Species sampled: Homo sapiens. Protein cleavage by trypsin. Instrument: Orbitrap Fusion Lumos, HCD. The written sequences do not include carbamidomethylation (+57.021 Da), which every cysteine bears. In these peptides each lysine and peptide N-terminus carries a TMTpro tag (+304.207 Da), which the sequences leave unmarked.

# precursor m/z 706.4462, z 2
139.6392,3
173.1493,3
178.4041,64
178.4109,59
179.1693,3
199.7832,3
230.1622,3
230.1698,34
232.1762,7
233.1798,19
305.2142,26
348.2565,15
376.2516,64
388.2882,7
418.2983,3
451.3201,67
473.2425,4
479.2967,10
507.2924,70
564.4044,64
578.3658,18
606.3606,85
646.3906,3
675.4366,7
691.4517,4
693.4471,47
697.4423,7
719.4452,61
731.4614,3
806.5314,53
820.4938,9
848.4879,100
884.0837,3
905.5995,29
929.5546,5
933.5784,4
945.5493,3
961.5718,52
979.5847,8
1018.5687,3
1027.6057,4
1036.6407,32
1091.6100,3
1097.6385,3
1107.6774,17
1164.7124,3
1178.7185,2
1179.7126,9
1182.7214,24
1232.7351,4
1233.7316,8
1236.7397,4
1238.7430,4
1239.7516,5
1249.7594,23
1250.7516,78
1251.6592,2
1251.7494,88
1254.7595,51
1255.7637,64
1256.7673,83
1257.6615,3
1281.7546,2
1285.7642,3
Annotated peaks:
- y1 +K, 451.3201
- y2 +L, 564.4044
- y3 +E, 693.4471
- y4 +L, 806.5314
- y5 +V, 905.5995
- y6 +M, 1036.6407
- b1 +A, 376.2516
- b2 +M, 507.2924
- b3 +V, 606.3606
- b4 +L, 719.4452
- b5 +E, 848.4879
- b6 +L, 961.5718
- y3-H2O, 675.4366
- a1, 348.2565
- a2, 479.2967
- a3, 578.3658
- a4, 691.4517
- a5, 820.4938
- a6, 933.5784
- prec-H2O²⁺, 697.4423
- MVLE internal, 473.2425
- tag ion, 305.2142
Match: AMVLELK, secure, 99%
Mass error: +0.9 ppm | Backbone bonds with an ion: 6 of 6 | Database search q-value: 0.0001